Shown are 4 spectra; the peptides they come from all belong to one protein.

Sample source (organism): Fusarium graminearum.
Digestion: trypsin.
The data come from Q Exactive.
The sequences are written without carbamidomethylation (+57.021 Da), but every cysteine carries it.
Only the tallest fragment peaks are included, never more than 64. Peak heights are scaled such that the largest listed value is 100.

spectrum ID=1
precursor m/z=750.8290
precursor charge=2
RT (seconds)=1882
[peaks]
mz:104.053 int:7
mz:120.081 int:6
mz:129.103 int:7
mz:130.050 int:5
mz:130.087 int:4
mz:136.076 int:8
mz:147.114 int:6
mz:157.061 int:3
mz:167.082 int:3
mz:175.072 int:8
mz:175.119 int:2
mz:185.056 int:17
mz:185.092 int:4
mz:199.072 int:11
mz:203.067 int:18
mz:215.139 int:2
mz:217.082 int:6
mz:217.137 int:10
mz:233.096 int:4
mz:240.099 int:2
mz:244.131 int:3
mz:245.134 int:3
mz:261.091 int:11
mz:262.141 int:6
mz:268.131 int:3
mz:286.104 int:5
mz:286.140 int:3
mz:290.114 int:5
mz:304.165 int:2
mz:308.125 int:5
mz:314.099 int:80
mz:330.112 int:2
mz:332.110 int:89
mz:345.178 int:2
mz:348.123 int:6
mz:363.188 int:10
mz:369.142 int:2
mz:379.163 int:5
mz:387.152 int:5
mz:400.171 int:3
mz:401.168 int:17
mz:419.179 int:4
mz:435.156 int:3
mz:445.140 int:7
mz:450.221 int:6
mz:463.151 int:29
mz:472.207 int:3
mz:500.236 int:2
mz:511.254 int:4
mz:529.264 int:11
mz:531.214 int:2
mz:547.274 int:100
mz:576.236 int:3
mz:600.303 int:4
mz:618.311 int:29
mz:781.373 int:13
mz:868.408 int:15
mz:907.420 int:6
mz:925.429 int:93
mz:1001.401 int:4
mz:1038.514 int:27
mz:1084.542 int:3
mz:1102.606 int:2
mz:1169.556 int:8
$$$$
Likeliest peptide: DSEMIGSYAPSTDK
Estimated probability: 99%
Other contenders: none in contention
Matched peaks: 147.114 is y1, 262.141 is y2, 363.188 is y3, 450.221 is y4, 547.274 is y5, 618.311 is y6, 781.373 is y7, 868.408 is y8, 925.429 is y9, 1038.514 is y10, 1169.556 is y11, 203.067 is b2, 332.110 is b3, 463.151 is b4, 576.236 is b5, 129.103 is y1-H2O, 130.087 is y1-NH3, 244.131 is y2-H2O, 345.178 is y3-H2O, 529.264 is y5-H2O, 600.303 is y6-H2O, 907.420 is y9-H2O, 185.056 is b2-H2O, 314.099 is b3-H2O, 445.140 is b4-H2O, 175.072 is a2, 435.156 is a4, 167.082 is int PS-H2O, 185.092 is int PS, 199.072 is int SE-H2O, 217.082 is int SE, 217.137 is int MI-CO, 233.096 is int EM-CO, 245.134 is int MI, 261.091 is int EM, 268.131 is int PST-H2O, 286.140 is int PST, 290.114 is int GSY-H2O, 308.125 is int GSY, 330.112 is int SEM-H2O, 348.123 is int SEM, 379.163 is int GSYA, 401.168 is int PSTD, 104.053 is Imm-M, 136.076 is Imm-Y

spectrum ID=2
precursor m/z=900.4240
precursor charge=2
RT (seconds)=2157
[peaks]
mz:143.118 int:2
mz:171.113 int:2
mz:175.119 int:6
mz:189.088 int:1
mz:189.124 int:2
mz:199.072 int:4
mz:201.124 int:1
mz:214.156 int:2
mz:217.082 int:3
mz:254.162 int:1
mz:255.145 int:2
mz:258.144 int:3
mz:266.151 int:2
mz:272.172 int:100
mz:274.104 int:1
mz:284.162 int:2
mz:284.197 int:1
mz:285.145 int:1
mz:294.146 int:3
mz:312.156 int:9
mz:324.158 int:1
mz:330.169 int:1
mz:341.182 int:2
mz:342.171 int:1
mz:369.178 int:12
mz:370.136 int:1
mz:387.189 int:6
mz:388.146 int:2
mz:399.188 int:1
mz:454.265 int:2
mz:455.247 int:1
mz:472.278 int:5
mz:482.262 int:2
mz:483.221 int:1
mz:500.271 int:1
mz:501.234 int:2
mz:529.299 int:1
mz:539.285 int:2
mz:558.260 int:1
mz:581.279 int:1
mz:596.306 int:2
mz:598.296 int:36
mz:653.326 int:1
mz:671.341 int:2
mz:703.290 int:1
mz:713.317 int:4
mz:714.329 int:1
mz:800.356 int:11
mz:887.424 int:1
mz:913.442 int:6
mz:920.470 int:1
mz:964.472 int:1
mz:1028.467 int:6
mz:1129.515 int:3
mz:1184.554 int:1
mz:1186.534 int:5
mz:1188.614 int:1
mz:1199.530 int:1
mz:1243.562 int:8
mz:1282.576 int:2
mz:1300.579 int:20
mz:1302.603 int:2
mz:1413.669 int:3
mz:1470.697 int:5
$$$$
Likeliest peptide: ESLGLGGGTDISDPNDPR
Estimated probability: 99%
Other contenders: none in contention
Matched peaks: 175.119 is y1, 272.172 is y2, 598.296 is y5, 713.317 is y6, 800.356 is y7, 913.442 is y8, 1028.467 is y9, 1129.515 is y10, 1186.534 is y11, 1243.562 is y12, 1300.579 is y13, 1470.697 is y15, 217.082 is b2, 330.169 is b3, 387.189 is b4, 500.271 is b5, 671.341 is b8, 887.424 is b10, 1413.669 is b15, 254.162 is y2-H2O, 255.145 is y2-NH3, 1282.576 is y13-H2O, 199.072 is b2-H2O, 312.156 is b3-H2O, 369.178 is b4-H2O, 482.262 is b5-H2O, 539.285 is b6-H2O, 596.306 is b7-H2O, 653.326 is b8-H2O, 1184.554 is b13-H2O, 189.088 is a2, 472.278 is a5, 143.118 is int LG-CO, 171.113 is int LG, 201.124 is int SL, 258.144 is int SLG, 274.104 is int GTD, 284.197 is int LGL

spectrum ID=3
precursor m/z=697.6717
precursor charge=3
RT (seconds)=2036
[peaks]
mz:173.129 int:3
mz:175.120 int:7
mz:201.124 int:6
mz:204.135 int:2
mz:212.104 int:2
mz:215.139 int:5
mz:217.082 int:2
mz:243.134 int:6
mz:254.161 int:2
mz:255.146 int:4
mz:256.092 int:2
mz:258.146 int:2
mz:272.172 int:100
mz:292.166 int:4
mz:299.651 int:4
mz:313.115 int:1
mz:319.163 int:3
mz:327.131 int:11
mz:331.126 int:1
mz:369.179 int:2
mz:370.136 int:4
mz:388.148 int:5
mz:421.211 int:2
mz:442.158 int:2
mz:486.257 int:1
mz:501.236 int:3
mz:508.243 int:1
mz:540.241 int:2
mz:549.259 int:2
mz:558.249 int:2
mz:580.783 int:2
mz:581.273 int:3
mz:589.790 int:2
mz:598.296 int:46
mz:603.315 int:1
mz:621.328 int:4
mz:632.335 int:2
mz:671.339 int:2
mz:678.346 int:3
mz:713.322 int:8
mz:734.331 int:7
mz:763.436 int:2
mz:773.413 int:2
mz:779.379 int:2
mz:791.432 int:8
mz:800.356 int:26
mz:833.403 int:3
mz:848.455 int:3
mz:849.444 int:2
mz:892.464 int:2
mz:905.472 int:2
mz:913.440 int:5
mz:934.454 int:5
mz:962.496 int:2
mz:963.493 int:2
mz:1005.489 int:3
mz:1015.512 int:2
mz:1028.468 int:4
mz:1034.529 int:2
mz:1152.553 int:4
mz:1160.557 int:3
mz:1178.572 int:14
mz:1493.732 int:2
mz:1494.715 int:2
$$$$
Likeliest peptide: YKESLGLGGGTDISDPNDPR
Estimated probability: 99%
Other contenders: none in contention
Matched peaks: 175.120 is y1, 272.172 is y2, 598.296 is y5, 299.651 is y5^2, 713.322 is y6, 800.356 is y7, 913.440 is y8, 1028.468 is y9, 292.166 is b2, 421.211 is b3, 508.243 is b4, 621.328 is b5, 678.346 is b6, 791.432 is b7, 848.455 is b8, 905.472 is b9, 962.496 is b10, 1178.572 is b12, 589.790 is b12^2, 254.161 is y2-H2O, 255.146 is y2-NH3, 581.273 is y5-NH3, 603.315 is b5-H2O, 1160.557 is b12-H2O, 580.783 is b12-H2O^2, 763.436 is a7, 173.129 is int SL-CO, 201.124 is int SL, 212.104 is int PN, 217.082 is int ES, 258.146 is int KE, 327.131 is int DPN, 331.126 is int GGTD, 442.158 is int DPND, 963.493 is b10 iso1
Probable second peptide in the scan: IEFATVGQTEDGK (2+, m/z 697.84): 204.135 is y2, 243.134 is b2, 319.163 is y3, 734.331 is y7, 833.403 is y8, 934.454 is y9, 1005.489 is y10, 1152.553 is y11

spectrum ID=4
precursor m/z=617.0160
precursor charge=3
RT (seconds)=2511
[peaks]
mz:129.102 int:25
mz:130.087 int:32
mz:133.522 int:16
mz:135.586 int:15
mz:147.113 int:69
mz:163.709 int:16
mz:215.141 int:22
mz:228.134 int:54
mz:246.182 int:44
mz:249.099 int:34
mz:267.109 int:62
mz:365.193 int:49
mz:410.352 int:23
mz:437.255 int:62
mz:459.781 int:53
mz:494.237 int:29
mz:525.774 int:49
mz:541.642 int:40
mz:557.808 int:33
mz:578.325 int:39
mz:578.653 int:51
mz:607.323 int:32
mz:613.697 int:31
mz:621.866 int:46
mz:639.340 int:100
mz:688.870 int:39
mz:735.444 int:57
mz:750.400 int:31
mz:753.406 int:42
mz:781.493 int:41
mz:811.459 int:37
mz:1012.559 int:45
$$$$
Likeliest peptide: VQHEILSGLHYVQVVK
Estimated probability: 99%
Other contenders: none in contention
Matched peaks: 147.113 is y1, 246.182 is y2, 735.444 is y6, 621.866 is y11^2, 811.459 is y14^2, 228.134 is b2, 365.193 is b3, 494.237 is b4, 607.323 is b5, 557.808 is b10^2, 639.340 is b11^2, 688.870 is b12^2, 129.102 is y1-H2O, 130.087 is y1-NH3, 249.099 is int HE-H2O, 267.109 is int HE

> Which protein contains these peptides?
Rho GDP-dissociation inhibitor (FUG_LOCUS337095, A0A2H3HAJ3, Gibberella zeae).

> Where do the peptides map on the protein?
YKESLGLGGGTDISDPNDPR (41-60), ESLGLGGGTDISDPNDPR (43-60), VQHEILSGLHYVQVVK (111-126), DSEMIGSYAPSTDK (135-148).

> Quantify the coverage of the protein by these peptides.
50 of 198 residues (25%).